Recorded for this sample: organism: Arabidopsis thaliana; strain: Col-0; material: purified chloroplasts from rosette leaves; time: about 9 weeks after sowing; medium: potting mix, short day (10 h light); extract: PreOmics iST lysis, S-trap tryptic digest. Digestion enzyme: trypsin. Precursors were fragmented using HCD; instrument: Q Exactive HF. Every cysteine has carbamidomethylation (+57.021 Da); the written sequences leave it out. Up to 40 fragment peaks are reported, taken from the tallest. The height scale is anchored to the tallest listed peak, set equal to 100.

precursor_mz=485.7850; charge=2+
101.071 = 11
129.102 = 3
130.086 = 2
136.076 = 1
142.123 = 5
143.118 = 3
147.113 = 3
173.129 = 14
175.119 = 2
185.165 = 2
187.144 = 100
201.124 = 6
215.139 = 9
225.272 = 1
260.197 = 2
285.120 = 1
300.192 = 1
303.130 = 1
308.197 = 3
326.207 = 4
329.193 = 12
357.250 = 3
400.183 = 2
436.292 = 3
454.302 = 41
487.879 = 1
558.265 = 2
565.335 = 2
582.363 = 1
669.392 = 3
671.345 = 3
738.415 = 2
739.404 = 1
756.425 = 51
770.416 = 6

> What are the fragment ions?
y(1)+ +K = 147.113; y(2)+ +L = 260.197; y(3)+ +P = 357.250; y(4)+ +P = 454.302; y(5)+ +Q = 582.363; y(6)+ +S = 669.392; y(7)+ +S = 756.425; b(2)+ +TI = 215.139; y(1)-H2O+ = 129.102; y(1)-NH3+ = 130.086; y(4)-H2O+ = 436.292; y(5)-NH3+ = 565.335; y(7)-H2O+ = 738.415; y(7)-NH3+ = 739.404; a(2)+ = 187.144; IS-CO internal = 173.129; IS internal = 201.124; SSQ-H2O internal = 285.120; SSQ internal = 303.130; PPL internal = 308.197; SSQP internal = 400.183; Imm-Q = 101.071

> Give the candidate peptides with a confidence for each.
TISSQPPLK (fairly high, 90%)

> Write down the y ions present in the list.
y1, y2, y3, y4, y5, y6 and y7.

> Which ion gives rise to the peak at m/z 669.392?
mz=669.392; ion=y(6)+; description=the last 6 residues (SQPPLK), charge 1+

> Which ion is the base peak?
m/z 187.144 is identified as a(2)+, representing the first 2 residues (TI), charge 1+, minus CO.